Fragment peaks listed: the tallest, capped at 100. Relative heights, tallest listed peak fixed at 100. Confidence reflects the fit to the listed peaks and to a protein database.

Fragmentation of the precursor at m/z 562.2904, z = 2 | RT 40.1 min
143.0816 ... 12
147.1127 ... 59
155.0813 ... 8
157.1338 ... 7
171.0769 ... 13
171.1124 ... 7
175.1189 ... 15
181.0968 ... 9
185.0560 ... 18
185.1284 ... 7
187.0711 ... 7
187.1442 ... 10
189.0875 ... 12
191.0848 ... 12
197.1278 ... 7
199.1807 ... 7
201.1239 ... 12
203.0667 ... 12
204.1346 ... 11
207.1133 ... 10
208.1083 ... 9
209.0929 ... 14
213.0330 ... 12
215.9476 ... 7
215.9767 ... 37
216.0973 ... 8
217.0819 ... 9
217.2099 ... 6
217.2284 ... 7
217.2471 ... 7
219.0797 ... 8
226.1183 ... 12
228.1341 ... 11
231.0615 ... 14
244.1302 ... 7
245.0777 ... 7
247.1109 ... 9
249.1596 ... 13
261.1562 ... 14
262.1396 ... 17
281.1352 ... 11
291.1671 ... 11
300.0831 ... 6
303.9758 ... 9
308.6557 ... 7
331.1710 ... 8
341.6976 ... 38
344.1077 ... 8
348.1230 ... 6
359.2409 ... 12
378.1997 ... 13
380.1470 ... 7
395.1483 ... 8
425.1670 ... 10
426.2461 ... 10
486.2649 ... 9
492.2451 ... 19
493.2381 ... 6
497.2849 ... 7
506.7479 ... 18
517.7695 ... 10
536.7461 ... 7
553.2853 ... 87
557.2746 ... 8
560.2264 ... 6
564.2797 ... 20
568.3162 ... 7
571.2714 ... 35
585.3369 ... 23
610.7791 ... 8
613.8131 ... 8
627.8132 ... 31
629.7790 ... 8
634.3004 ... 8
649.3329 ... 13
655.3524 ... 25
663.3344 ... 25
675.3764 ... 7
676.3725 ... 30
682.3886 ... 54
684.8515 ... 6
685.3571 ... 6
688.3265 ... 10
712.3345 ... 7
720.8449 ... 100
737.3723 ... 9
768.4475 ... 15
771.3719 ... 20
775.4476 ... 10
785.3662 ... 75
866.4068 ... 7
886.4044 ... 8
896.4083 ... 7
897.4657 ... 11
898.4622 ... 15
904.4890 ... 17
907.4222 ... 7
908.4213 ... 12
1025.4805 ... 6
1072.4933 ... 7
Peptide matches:
- QPDTPPELRA, probability 98%
PTMs: none | Chemical formula: C48H78N14O17 | Precursor error: -0.6 ppm | Share of listed intensity explained: 20% | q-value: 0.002 | Protein: Maleylacetoacetate isomerase (GSTZ1, A0AAA9TXU3) | Protein's organism: Bos taurus | Precursor neutral mass: 1122.566 Da | Order not fixed by the main ion series: Q1-P2, D3-T4, P6-E7, L8-R9
Fragment ions: b2-H2O at 208.1083; b2-NH3 at 209.0929; b2 at 226.1183; y6(2+) at 341.6976; y3 at 359.2409; b4-NH3 at 425.1670; b9(2+) at 517.7695; prec-H2O(2+) at 553.2853; y5-NH3 at 568.3162; y5 at 585.3369; y6 at 682.3886; y8 at 898.4622
Another precursor seems to contribute: RQAQQERDELADEIANSSGK [z=4] - y1 at 147.1127; y2 at 204.1346; y3 at 291.1671; y4 at 378.1997; y5 at 492.2451; b7 at 897.4657

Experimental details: The analysed material came from Bos taurus. Conditions of this sample: material: testes parenchyma. Digestion of the proteins employed trypsin. The instrument was Q Exactive, and the fragmentation method was HCD.